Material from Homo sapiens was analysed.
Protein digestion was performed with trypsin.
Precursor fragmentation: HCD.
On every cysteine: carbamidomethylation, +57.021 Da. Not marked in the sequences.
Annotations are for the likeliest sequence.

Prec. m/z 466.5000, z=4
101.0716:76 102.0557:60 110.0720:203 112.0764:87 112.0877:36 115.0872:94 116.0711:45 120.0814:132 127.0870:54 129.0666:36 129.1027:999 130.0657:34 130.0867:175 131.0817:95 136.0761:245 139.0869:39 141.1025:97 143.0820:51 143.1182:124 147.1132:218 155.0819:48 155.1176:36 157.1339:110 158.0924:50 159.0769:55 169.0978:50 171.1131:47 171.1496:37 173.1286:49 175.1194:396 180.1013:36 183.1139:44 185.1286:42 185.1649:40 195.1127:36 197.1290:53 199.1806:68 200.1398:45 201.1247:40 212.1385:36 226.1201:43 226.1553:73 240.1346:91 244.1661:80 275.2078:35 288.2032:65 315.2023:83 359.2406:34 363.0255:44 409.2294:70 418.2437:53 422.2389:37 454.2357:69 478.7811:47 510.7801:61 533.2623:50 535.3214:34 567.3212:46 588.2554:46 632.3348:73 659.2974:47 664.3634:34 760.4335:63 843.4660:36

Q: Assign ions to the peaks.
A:
y1: 175.1194
y3: 418.2437
y4: 533.2623
y5: 632.3348
y6: 760.4335
y7^2: 454.2357
y8^2: 510.7801
y9^2: 567.3212
b3^2: 180.1013
b5: 588.2554
b6: 659.2974
y1-NH3: 158.0924
y7-CH4SO: 843.4660
y7-CH4SO^2: 422.2389
y8-CH4SO^2: 478.7811
y9-CH4SO^2: 535.3214
b2-H2O: 240.1346
imm. E: 102.0557
imm. R-NH3: 112.0877

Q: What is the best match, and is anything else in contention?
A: KETDNAAIIM[Oxidation]KVDKDR (0.90)